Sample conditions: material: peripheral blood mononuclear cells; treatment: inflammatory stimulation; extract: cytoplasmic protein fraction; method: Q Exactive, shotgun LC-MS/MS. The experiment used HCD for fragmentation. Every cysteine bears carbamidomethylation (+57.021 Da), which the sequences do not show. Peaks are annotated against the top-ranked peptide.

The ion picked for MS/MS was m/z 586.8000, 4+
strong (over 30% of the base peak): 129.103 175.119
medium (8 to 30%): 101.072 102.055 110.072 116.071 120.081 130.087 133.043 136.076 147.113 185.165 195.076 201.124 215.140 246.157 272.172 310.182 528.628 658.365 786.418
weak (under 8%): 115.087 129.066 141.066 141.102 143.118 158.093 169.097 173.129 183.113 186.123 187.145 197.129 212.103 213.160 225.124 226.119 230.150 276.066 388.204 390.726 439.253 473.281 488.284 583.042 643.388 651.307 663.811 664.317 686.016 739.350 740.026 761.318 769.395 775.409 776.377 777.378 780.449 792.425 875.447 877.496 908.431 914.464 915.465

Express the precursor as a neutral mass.
2343.171 Da, found by subtracting 1.00728 from the m/z and multiplying the difference by 4.

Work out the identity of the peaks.
175.12 (y1 +R), 246.16 (y2 +A), 473.28 (y4 +NL), 658.37 (y6 +GQ), 786.42 (y7 +Q), 915.47 (y8 +E), 792.43 (y14^2), 528.63 (y14^3), 914.46 (y16^2 +ED), 686.02 (y18^3 +DL), 739.35 (y19^3 +C), 761.32 (b6), 651.31 (b11^2), 158.09 (y1-NH3), 769.40 (y7-NH3), 101.07 (Q immonium), 102.06 (E immonium), 133.04 (C(cam) immonium)

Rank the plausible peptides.
KCDLEDERVVGKEQGQNLAR
Certainty: firm, 99%
Other possibilities: nothing close

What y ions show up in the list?
y1, y2, y4, y6, y7, y8, y14, y16, y18 and y19.